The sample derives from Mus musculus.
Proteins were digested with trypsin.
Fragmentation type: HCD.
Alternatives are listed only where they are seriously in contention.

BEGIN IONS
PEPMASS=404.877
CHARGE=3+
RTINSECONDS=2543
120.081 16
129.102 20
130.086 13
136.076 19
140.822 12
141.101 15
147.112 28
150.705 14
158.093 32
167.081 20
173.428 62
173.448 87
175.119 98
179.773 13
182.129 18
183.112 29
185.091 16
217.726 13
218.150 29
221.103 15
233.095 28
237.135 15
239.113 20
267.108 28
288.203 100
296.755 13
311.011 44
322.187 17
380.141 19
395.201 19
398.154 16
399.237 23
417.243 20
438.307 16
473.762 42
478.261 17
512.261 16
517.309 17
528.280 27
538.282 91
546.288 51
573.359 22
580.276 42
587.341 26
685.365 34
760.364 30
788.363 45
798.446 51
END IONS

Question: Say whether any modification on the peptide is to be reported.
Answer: No, nothing to report.

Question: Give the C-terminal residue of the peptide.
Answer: Residue: arginine (R).

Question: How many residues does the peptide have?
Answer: 9 amino acid residues.

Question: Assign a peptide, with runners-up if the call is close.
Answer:
* HEMLREELR (confidence 0.99)

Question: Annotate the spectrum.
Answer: 288.203 -> y(2), 175.119 -> y(1), 538.282 -> y(8)^2+, 546.288 -> y(4), 798.446 -> y(6)-NH3, 473.762 -> y(7)^2+, 685.365 -> y(5)-NH3, 158.093 -> y(1)-NH3, 267.108 -> b(2), 528.280 -> y(4)-H2O, 399.237 -> y(3)-H2O, 417.243 -> y(3), 239.113 -> a(2), 380.141 -> b(3)-H2O

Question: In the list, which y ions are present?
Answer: y1, y2, y3, y4, y7 and y8.

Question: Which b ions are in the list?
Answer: b2.

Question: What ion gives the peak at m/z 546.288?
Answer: m/z 546.288 is labelled y(4), which refers to the last 4 residues (EELR), charge 1+.

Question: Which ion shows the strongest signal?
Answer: The ion y(2) gives the peak at m/z 288.203; it corresponds to the last 2 residues (LR), charge 1+.